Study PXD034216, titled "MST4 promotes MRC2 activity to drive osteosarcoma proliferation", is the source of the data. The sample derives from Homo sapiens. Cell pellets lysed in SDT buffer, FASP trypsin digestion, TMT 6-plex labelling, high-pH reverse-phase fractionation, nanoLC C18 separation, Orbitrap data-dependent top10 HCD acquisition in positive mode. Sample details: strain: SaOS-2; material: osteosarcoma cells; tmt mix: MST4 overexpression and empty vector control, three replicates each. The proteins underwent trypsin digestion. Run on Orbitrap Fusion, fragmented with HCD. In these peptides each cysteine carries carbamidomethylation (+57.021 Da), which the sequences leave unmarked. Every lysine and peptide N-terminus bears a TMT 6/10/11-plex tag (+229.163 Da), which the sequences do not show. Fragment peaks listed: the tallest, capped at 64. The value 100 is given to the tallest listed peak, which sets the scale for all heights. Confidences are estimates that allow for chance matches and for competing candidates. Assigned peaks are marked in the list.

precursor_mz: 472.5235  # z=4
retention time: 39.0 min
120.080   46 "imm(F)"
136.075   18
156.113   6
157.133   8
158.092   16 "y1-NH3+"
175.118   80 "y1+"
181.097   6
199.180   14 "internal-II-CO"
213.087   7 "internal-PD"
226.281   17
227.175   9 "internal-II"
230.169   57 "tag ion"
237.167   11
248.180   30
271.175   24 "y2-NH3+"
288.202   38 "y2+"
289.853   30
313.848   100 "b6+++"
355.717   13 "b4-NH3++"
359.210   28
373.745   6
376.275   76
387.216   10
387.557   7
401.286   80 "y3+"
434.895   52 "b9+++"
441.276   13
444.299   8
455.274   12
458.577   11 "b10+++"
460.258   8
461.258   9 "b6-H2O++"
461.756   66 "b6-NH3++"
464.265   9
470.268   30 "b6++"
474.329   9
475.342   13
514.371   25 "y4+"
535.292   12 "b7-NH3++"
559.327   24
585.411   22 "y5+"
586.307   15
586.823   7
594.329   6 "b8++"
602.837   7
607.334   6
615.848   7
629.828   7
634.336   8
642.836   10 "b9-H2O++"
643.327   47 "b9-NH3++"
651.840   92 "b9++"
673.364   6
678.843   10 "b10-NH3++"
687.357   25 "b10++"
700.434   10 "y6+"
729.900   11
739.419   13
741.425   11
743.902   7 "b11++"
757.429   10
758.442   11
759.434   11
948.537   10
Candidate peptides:
1. RGQRPDFTDAIILR: confident, 99%
PTMs: only the fixed ones; Formula: C80[13C]4H140N25[15N]O23; Theoretical neutral mass: 1886.0689 Da; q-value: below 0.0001; Protein match: Developmentally-regulated GTP-binding protein 2 (DRG2, P55039); Protein positions: 297-310; Observed mass: 1886.065 Da; Order not shown by the fragments: R1-D6, F7-T8